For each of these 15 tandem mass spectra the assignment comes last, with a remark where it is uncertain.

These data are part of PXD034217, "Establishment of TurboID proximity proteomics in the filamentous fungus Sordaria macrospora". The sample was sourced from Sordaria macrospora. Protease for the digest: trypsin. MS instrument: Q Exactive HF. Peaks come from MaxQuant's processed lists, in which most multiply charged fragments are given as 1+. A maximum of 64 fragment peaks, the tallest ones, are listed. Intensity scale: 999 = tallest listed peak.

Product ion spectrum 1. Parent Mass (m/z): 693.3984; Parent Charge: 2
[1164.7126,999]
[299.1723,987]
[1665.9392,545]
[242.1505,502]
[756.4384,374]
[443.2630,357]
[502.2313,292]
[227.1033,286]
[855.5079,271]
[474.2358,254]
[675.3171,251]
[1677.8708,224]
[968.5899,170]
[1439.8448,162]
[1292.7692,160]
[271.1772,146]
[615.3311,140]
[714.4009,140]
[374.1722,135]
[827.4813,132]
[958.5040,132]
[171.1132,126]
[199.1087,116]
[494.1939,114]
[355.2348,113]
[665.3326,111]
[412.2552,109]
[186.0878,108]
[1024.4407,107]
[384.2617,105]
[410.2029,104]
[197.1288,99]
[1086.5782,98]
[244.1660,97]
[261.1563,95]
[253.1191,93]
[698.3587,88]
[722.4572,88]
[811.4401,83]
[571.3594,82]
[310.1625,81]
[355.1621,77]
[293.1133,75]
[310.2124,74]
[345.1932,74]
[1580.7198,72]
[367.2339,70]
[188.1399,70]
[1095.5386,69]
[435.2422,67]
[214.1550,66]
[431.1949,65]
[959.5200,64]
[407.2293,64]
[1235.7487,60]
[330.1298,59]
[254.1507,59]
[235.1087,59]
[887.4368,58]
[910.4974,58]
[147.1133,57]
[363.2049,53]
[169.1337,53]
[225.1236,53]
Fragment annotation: 147.1133 is y1, 244.1660 is y2, 827.4813 is y7, 242.1505 is b2, 299.1723 is b3, 225.1236 is b2-NH3, 214.1550 is a2, 271.1772 is a3
Best match: QIGKMLNAREPK isolated at M+1 (confident)
Formula: C59H105N19O17S
Backbone bonds with an ion: 5 of 11
Residues the ladder does not order: Q1-I2, K4-M5, L6-E10

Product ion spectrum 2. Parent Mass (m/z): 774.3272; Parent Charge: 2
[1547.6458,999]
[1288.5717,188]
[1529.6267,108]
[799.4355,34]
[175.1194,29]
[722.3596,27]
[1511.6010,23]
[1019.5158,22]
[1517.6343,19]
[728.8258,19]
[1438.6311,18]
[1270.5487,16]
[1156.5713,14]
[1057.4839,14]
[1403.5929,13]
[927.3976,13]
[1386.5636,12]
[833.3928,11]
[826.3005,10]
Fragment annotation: 175.1194 is y1, 722.3596 is y6, 1288.5717 is y11, 1403.5929 is y12, 826.3005 is b8, 927.3976 is y8-NH3, 1270.5487 is y11-H2O, 1386.5636 is y12-NH3, 1547.6458 is prec
Best match: SGDAC(cam)IAEYQQAGR plus a sodium ion in place of a proton (+21.982 Da), site not determined (tentative)

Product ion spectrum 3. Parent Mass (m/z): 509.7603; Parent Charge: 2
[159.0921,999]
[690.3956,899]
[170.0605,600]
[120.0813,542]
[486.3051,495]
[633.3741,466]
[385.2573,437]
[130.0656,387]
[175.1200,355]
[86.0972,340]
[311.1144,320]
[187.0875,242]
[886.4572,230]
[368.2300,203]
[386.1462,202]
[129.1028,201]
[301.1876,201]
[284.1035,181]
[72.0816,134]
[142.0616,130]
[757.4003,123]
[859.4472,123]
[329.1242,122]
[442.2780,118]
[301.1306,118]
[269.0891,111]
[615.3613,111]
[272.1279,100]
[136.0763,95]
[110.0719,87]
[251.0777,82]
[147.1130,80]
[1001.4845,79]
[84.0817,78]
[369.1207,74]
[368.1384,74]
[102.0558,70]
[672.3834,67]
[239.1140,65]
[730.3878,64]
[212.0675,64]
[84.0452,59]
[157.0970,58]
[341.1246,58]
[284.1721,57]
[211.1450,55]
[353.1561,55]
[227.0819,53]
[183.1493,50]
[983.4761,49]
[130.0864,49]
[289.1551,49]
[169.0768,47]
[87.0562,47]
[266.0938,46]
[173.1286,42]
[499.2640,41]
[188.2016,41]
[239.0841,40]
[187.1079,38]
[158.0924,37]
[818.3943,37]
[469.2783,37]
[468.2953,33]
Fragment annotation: 175.1200 is y1, 385.2573 is y3, 486.3051 is y4, 633.3741 is y5, 690.3956 is y6, 329.1242 is b2, 386.1462 is b3, 158.0924 is y1-NH3, 368.2300 is y3-NH3, 468.2953 is y4-H2O, 469.2783 is y4-NH3, 615.3613 is y5-H2O, 672.3834 is y6-H2O, 859.4472 is y7-NH3, 311.1144 is b2-H2O, 368.1384 is b3-H2O, 369.1207 is b3-NH3, 301.1306 is a2, 183.1493 is int(PL-CO), 211.1450 is int(PL), 86.0972 is immonium L/I, 87.0562 is immonium N, 120.0813 is immonium F, 159.0921 is immonium W
Best match: (fo)-NWGFTPLR (fairly confident)
Formula: C48H67N13O12
Backbone bonds with an ion: 5 of 7
Residues the ladder does not order: N1-W2, P6-L7

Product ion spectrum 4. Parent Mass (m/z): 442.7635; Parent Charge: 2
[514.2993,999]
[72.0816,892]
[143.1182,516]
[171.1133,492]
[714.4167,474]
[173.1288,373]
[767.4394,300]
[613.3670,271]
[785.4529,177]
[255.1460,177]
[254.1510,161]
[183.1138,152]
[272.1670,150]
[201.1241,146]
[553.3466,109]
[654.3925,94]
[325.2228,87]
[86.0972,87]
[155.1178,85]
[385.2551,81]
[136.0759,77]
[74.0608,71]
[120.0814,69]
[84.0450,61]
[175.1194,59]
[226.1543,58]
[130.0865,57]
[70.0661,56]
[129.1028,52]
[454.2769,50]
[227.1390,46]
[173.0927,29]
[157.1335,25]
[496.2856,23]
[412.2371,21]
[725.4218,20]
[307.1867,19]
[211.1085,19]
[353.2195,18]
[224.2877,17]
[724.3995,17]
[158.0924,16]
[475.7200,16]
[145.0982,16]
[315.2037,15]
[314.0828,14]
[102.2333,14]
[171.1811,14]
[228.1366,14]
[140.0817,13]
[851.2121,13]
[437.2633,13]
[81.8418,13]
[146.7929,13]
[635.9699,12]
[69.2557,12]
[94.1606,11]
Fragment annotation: 175.1194 is y1, 714.4167 is y6, 785.4529 is y7, 171.1133 is b2, 158.0924 is y1-NH3, 767.4394 is y7-H2O, 143.1182 is a2, 70.0661 is immonium P, 72.0816 is immonium V, 74.0608 is immonium T, 86.0972 is immonium L/I
Best match: VALPS(fo)LTR (tentative); or VALPSLT(fo)R (doubtful)

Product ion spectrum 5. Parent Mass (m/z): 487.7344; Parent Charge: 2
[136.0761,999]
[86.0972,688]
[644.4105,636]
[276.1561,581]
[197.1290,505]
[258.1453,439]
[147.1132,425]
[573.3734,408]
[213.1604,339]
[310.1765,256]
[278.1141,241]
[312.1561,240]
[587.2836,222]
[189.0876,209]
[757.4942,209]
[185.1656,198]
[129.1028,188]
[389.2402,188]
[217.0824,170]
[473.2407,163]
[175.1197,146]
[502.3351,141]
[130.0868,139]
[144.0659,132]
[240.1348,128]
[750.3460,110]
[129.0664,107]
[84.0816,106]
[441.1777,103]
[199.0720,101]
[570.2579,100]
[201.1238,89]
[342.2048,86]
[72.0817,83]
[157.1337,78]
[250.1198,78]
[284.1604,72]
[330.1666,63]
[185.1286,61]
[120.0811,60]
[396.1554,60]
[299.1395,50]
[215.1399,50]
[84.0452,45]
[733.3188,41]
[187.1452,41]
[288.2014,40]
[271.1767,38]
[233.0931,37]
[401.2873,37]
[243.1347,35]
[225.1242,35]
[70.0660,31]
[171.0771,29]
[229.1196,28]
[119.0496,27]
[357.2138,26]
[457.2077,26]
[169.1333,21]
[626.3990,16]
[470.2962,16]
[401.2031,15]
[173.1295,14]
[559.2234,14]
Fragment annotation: nothing assigned
Best match: unknown

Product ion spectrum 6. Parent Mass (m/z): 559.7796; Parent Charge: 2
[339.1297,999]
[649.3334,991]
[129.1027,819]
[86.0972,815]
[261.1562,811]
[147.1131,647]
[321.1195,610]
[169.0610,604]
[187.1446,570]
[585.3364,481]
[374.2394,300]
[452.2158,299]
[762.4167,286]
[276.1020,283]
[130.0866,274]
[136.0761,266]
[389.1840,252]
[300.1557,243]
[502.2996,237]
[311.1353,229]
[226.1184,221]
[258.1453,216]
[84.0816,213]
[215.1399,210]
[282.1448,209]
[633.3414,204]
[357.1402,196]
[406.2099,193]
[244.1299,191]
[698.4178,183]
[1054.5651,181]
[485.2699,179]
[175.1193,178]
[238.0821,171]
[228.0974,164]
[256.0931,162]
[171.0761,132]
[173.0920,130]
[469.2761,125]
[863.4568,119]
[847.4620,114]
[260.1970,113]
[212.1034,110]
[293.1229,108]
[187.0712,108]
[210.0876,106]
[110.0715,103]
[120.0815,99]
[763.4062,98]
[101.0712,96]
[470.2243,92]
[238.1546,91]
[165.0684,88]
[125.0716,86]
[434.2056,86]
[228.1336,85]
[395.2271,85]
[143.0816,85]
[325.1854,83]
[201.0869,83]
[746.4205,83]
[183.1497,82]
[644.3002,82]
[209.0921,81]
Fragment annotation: 147.1131 is y1, 261.1562 is y2, 374.2394 is y3, 502.2996 is y4, 649.3334 is y5, 762.4167 is y6, 863.4568 is y7, 169.0610 is b2, 256.0931 is b3, 357.1402 is b4, 470.2243 is b5, 129.1027 is y1-H2O, 130.0866 is y1-NH3, 244.1299 is y2-NH3, 485.2699 is y4-NH3, 585.3364 is y5-CH4SO, 698.4178 is y6-CH4SO, 238.0821 is b3-H2O, 339.1297 is b4-H2O, 452.2158 is b5-H2O, 228.0974 is a3, 187.1446 is int(TI-CO), 215.1399 is int(TI), 228.1336 is int(LN), 276.1020 is int(M(ox)Q), 389.1840 is int(IM(ox)Q), 84.0816 is immonium K-NH3, 86.0972 is immonium L/I, 101.0712 is immonium Q
Best match: AN(-nh3)STIM(ox)QLNK (leaning)

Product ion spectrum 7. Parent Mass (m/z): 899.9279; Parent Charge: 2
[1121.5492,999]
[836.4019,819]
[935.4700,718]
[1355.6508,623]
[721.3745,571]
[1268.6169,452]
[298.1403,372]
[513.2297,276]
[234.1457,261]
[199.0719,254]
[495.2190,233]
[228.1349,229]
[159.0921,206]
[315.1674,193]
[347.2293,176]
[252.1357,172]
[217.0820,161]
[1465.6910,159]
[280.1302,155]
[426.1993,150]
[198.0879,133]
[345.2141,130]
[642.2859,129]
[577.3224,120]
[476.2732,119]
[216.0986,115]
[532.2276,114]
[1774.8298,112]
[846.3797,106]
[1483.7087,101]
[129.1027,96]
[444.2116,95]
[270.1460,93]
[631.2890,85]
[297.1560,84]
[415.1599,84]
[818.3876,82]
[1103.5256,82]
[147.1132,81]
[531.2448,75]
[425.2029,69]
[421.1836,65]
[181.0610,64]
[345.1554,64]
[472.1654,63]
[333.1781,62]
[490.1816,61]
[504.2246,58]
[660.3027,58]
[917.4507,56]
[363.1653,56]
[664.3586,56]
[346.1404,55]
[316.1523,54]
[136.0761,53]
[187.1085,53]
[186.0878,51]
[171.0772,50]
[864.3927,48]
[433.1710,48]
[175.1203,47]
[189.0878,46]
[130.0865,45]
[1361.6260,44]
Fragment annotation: 147.1132 is y1, 234.1457 is y2, 347.2293 is y3, 476.2732 is y4, 577.3224 is y5, 664.3586 is y6, 721.3745 is y7, 836.4019 is y8, 935.4700 is y9, 1121.5492 is y10, 1268.6169 is y11, 1355.6508 is y12, 1483.7087 is y13, 217.0820 is b2, 316.1523 is b3, 444.2116 is b4, 531.2448 is b5, 864.3927 is b7, 129.1027 is y1-H2O, 130.0865 is y1-NH3, 818.3876 is y8-H2O, 1465.6910 is y13-H2O, 199.0719 is b2-H2O, 298.1403 is b3-H2O, 426.1993 is b4-H2O, 513.2297 is b5-H2O, 660.3027 is b6-H2O, 846.3797 is b7-H2O, 189.0878 is a2, 187.1085 is int(SV), 198.0879 is int(QS-H2O), 216.0986 is int(QS), 228.1349 is int(VQ), 297.1560 is int(SVQ-H2O), 315.1674 is int(SVQ), 345.1554 is int(QSF-H2O), 363.1653 is int(QSF), 159.0921 is immonium W
Best match: ESVQSFWVN(deam)GSTEISK (confident)
Formula: C79H119N19O29
Backbone bonds with an ion: 14 of 15
Residues the ladder does not order: E1-S2

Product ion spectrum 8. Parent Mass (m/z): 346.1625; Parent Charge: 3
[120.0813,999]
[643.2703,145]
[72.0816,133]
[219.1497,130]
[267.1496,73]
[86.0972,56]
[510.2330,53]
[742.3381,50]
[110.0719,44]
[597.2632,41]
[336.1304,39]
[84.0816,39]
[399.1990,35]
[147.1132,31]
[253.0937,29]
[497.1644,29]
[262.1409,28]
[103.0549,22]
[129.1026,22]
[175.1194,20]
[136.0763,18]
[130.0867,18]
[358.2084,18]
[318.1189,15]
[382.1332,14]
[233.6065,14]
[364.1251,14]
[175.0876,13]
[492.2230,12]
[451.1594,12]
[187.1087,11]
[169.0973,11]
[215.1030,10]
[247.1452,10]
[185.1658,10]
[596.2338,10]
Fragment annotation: 147.1132 is y1, 262.1409 is y2, 399.1990 is y3, 643.2703 is y5, 742.3381 is y6, 129.1026 is y1-H2O, 130.0867 is y1-NH3, 510.2330 is y4-H2O, 267.1496 is a2, 187.1087 is int(VD-CO), 215.1030 is int(VD), 219.1497 is int(FV-CO), 247.1452 is int(FV), 253.0937 is int(HD), 497.1644 is int(DT(fo)HD), 72.0816 is immonium V, 84.0816 is immonium K-NH3, 110.0719 is immonium H, 120.0813 is immonium F
Best match: FFVDT(fo)HDK (fairly confident)
Formula: C48H65N11O15
Backbone bonds with an ion: 5 of 7
Residues the ladder does not order: D4-T5

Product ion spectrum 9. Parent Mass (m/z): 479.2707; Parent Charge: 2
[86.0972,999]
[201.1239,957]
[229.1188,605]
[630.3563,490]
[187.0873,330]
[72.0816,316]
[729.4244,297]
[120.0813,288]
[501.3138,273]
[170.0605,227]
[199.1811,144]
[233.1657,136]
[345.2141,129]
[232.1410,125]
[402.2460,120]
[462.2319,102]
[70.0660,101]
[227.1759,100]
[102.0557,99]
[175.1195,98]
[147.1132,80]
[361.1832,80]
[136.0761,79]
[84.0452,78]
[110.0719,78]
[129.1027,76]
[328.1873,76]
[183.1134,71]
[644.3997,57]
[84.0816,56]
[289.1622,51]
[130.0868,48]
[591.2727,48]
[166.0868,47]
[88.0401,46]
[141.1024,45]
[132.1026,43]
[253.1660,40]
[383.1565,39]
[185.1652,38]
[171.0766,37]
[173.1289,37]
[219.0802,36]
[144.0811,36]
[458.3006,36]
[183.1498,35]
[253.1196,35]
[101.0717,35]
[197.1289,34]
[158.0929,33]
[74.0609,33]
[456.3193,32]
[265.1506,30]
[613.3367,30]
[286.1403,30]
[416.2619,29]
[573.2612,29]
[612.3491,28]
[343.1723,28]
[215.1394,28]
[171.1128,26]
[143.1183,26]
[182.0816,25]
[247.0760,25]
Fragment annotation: nothing assigned
Best match: none found

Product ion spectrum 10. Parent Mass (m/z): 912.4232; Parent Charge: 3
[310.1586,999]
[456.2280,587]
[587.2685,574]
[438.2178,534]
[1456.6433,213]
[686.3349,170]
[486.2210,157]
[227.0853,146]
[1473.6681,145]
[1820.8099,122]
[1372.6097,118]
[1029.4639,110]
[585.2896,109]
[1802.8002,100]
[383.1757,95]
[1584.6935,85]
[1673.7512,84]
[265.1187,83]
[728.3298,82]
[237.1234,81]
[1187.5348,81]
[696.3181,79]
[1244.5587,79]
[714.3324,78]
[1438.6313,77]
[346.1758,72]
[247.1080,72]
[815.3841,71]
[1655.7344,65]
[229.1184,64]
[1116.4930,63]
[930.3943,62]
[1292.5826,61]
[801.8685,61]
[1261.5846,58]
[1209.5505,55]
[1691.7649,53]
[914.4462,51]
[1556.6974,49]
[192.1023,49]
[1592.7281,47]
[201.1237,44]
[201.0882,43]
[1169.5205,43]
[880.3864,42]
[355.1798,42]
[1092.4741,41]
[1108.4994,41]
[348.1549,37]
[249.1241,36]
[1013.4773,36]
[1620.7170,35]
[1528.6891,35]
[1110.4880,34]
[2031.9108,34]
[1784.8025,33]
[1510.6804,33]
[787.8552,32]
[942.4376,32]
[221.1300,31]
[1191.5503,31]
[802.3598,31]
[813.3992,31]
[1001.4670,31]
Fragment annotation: 265.1187 is b2, 930.3943 is b8, 1029.4639 is b9, 1116.4930 is b10, 1187.5348 is b11, 1244.5587 is b12, 1372.6097 is b13, 1473.6681 is b14, 1620.7170 is b15, 1691.7649 is b16, 1820.8099 is b17, 247.1080 is b2-H2O, 346.1758 is b3-H2O, 1169.5205 is b11-H2O, 1456.6433 is b14-NH3, 728.3298 is b14-H2O^2, 801.8685 is b15-H2O^2, 802.3598 is b15-NH3^2, 1673.7512 is b16-H2O, 1802.8002 is b17-H2O, 2031.9108 is b19-NH3, 237.1234 is a2, 1001.4670 is a9, 1592.7281 is a15, 348.1549 is int(FAE)
Best match: YTVENGEHVSAGQTFAEVEVM(ox)KMY (tentative); or YTVENGEHVSAGQTFAEVEVMKM(ox)Y (doubtful)

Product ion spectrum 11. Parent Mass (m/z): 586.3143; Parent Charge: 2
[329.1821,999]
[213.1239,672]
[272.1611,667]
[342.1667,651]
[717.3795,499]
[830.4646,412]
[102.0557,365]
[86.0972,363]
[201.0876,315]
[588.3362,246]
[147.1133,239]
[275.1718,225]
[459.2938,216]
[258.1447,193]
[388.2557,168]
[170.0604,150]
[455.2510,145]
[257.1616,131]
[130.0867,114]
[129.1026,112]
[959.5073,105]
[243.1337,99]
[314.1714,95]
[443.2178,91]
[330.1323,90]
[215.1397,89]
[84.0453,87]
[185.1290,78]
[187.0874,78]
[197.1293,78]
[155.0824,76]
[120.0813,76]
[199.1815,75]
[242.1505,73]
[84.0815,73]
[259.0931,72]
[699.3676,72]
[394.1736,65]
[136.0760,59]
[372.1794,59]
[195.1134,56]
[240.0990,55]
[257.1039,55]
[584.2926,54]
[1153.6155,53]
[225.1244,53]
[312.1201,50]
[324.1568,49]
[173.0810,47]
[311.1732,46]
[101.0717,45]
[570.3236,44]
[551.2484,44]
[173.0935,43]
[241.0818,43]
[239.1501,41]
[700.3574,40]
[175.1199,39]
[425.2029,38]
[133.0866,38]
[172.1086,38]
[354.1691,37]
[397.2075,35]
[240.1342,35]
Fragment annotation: 147.1133 is y1, 275.1718 is y2, 388.2557 is y3, 459.2938 is y4, 588.3362 is y5, 717.3795 is y6, 830.4646 is y7, 959.5073 is y8, 213.1239 is b2, 342.1667 is b3, 455.2510 is b4, 584.2926 is b5, 129.1026 is y1-H2O, 130.0867 is y1-NH3, 257.1616 is y2-H2O, 258.1447 is y2-NH3, 570.3236 is y5-H2O, 699.3676 is y6-H2O, 700.3574 is y6-NH3, 195.1134 is b2-H2O, 324.1568 is b3-H2O, 185.1290 is a2, 314.1714 is a3, 173.0935 is int(AE-CO), 201.0876 is int(AE), 215.1397 is int(EL-CO), 225.1244 is int(EL-H2O), 241.0818 is int(EE-H2O), 242.1505 is int(LQ), 243.1337 is int(EL), 259.0931 is int(EE), 312.1201 is int(EEA-H2O), 330.1323 is int(EEA), 354.1691 is int(ELE-H2O), 372.1794 is int(ELE), 443.2178 is int(AELE), 84.0453 is immonium E-H2O, 84.0815 is immonium K-NH3, 86.0972 is immonium L/I, 101.0717 is immonium Q, 102.0557 is immonium E
Best match: (fo)-LAELEEALQK (fairly confident)
Formula: C51H86N12O19
Backbone bonds with an ion: 8 of 9
Residues the ladder does not order: L1-A2

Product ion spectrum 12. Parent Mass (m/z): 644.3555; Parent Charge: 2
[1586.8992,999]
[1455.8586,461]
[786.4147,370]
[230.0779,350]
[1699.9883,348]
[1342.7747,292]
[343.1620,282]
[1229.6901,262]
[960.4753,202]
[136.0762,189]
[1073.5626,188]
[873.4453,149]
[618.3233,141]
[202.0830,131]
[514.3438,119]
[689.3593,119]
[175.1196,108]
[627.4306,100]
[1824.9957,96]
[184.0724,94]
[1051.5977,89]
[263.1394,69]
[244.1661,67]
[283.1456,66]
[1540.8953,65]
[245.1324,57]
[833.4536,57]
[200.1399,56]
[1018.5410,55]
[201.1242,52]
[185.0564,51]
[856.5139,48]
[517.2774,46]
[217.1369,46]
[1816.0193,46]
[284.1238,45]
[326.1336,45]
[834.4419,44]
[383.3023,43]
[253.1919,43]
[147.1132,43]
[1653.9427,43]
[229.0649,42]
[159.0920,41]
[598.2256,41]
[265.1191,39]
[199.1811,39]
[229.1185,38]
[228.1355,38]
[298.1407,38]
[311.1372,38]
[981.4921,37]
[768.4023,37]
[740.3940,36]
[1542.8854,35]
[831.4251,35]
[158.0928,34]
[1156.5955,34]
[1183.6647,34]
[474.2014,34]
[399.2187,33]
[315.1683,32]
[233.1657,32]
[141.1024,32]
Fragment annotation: 175.1196 is y1, 833.4536 is y7, 1018.5410 is y9, 689.3593 is b7, 786.4147 is b8, 158.0928 is y1-NH3, 768.4023 is b8-H2O
Best match: VGINASFPVS(fo)IR (doubtful); or VGINAS(fo)FPVSIR (doubtful)

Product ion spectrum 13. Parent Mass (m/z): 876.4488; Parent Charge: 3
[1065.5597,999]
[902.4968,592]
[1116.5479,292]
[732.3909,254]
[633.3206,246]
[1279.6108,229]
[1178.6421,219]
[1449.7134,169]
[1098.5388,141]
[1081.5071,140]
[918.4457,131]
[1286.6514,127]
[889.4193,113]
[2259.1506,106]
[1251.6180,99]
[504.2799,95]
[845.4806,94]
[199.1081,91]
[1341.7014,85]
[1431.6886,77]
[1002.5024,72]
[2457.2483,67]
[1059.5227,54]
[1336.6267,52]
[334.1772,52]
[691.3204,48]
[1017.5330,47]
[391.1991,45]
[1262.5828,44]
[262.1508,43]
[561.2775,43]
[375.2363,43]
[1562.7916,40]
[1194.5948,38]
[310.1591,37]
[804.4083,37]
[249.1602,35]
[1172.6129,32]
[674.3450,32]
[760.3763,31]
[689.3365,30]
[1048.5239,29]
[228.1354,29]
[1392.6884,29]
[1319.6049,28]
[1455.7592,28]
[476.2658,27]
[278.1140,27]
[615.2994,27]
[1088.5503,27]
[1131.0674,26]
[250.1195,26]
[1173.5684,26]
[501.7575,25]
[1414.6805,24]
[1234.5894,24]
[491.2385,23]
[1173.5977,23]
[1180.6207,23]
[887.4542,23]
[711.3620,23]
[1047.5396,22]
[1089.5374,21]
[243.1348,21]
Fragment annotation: 262.1508 is y2, 375.2363 is y3, 504.2799 is y4, 633.3206 is y5, 732.3909 is y6, 845.4806 is y7, 902.4968 is y8, 1065.5597 is y9, 1178.6421 is y10, 1341.7014 is y11, 1455.7592 is y12, 1017.5330 is y17^2, 2259.1506 is y20, 2457.2483 is y22, 1059.5227 is b11, 1172.6129 is b12, 1286.6514 is b13, 1449.7134 is b14, 1562.7916 is b15, 1047.5396 is y9-H2O, 1048.5239 is y9-NH3, 1431.6886 is b14-H2O, 199.1081 is int(PT), 228.1354 is int(LN), 243.1348 is int(EL), 250.1195 is int(NY-CO), 278.1140 is int(NY), 334.1772 is int(IYG), 391.1991 is int(LNY), 491.2385 is int(PAGHQ), 561.2775 is int(PTPAGH)
Best match: GLPTPAGHQAELNYIYGLVEELSR (confident)
Formula: C118H183N31O37
Backbone bonds with an ion: 15 of 23
Residues the ladder does not order: G1-L2, P3-T4, P5-G7, H8-E11, S23-R24

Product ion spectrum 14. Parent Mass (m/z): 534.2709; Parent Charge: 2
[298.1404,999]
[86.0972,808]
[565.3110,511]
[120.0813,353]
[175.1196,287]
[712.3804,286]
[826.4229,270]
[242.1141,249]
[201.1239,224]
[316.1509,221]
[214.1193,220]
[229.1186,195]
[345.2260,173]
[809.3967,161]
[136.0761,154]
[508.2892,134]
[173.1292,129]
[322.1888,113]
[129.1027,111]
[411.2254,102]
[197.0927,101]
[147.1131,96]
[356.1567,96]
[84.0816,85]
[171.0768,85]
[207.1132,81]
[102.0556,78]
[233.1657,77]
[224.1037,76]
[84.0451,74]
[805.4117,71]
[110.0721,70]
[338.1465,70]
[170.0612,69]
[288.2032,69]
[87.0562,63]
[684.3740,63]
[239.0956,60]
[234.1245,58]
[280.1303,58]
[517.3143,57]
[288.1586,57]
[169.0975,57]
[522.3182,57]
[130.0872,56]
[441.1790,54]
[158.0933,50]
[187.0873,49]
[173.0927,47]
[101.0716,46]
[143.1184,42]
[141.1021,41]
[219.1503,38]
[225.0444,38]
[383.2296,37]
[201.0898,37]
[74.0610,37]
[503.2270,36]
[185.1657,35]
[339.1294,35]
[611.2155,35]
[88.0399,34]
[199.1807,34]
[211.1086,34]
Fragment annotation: 175.1196 is y1, 288.2032 is y2, 345.2260 is y3, 508.2892 is y4, 565.3110 is y5, 712.3804 is y6, 826.4229 is y7, 242.1141 is b2, 356.1567 is b3, 503.2270 is b4, 158.0933 is y1-NH3, 809.3967 is y7-NH3, 224.1037 is b2-H2O, 338.1465 is b3-H2O, 339.1294 is b3-NH3, 214.1193 is a2, 86.0972 is immonium L/I, 87.0562 is immonium N, 120.0813 is immonium F, 136.0761 is immonium Y
Best match: (fo)-NVNFGYGIR (leaning)

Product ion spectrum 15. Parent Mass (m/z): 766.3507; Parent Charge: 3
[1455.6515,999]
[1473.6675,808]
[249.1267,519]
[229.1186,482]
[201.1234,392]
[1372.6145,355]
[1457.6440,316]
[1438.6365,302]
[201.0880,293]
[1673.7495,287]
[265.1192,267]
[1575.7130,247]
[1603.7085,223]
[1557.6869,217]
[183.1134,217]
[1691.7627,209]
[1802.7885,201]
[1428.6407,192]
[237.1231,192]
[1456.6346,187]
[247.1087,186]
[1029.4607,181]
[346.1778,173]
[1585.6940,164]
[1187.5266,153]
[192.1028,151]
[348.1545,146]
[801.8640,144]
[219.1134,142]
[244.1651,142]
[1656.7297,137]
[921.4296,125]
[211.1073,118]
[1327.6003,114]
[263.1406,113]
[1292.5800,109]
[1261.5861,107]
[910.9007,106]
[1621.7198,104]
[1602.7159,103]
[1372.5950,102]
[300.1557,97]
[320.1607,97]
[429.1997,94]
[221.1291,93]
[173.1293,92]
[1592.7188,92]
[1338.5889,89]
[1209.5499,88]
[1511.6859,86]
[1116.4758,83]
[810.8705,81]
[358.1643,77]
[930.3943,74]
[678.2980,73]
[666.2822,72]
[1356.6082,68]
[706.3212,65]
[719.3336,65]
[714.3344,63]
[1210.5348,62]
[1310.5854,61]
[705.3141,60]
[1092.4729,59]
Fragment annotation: 249.1267 is y2, 265.1192 is b2, 930.3943 is b8, 1029.4607 is b9, 1116.4758 is b10, 1187.5266 is b11, 1372.6145 is b13, 1473.6675 is b14, 810.8705 is b15^2, 1691.7627 is b16, 910.9007 is b17^2, 247.1087 is b2-H2O, 346.1778 is b3-H2O, 678.2980 is b13-NH3^2, 1455.6515 is b14-H2O, 1456.6346 is b14-NH3, 1602.7159 is b15-H2O, 1603.7085 is b15-NH3, 801.8640 is b15-H2O^2, 1673.7495 is b16-H2O, 1802.7885 is b17-H2O, 237.1231 is a2, 173.1293 is int(TV-CO), 183.1134 is int(TV-H2O), 201.0880 is int(AE), 201.1234 is int(TV), 211.1073 is int(VE-H2O), 219.1134 is int(FA), 229.1186 is int(VE), 300.1557 is int(AEV), 320.1607 is int(TFA), 348.1545 is int(FAE), 429.1997 is int(AEVE), 1457.6440 is b14-NH3 isotope
Best match: YTVENGEHVSAGQTFAEVEVM (confident)
Formula: C99H149N25O36S
Backbone bonds with an ion: 11 of 20
Residues the ladder does not order: Y1-T2, V3-H8, G12-Q13, V18-E19, V20-M21